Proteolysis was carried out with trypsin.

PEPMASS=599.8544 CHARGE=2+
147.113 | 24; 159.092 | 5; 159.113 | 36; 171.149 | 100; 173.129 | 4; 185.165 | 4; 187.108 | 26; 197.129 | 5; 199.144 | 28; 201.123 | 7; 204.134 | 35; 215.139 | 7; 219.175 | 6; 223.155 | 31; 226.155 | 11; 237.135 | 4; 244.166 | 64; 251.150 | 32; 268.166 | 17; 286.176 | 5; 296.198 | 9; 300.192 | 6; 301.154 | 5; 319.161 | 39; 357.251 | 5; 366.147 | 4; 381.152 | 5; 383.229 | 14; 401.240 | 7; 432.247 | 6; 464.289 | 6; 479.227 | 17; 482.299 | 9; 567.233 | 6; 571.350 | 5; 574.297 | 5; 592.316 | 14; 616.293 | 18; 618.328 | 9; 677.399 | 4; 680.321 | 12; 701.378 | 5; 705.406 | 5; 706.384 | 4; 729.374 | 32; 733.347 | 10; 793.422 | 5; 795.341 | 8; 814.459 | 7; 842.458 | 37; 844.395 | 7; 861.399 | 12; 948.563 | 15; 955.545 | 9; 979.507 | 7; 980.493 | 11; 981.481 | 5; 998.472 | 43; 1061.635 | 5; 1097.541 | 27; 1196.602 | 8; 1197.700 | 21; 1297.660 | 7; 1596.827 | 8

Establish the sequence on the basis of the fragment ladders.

The uncharged mass of the precursor at m/z 599.8544 (2+) is 1197.694 Da.

Here is the y series, read from the C-terminus and starting from water plus a proton (19.018):
y1 147.113: +128.095 = K
y2 244.166: +97.053 = P
y3 357.251: +113.085 = L/I
y(n) 948.563: +591.312 = residues not identified by this step
y(n) 1061.635: +113.072 = L/I
Beyond the last y ion, up to the whole peptide (MH+): 137.07 = H

b series (read from the N-terminus; start 1.007, a proton):
b2 251.150: +250.143 = perhaps H + L/I (order unknown)
b(n) 616.293: +365.143 = residues not identified by this step
b(n) 729.374: +113.081 = L/I
b(n) 842.458: +113.084 = L/I
b(n) 955.545: +113.087 = L/I
What remains between the final b ion and the whole peptide (MH+, less water)? 225.15 = perhaps K + P (order unknown)

These singly charged ions give only part of the sequence: HL<gap 365.143>LLLPK. L stands for leucine or isoleucine, which have the same mass.

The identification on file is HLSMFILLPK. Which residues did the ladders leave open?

365.143: SMF, 365.141 by calculation
The whole peptide comes to 1197.694 Da, against 1197.694 measured.

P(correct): 99%
Matched peaks:
  244.166 y2
  842.458 b7
  251.150 b2
  729.374 b6
  223.155 a2
  147.113 y1
  616.293 b5
  948.563 y8
  226.155 y2-H2O
  955.545 b8
  814.459 a7
  701.378 a6
  1061.635 y9
  357.251 y3
  366.147 SMF internal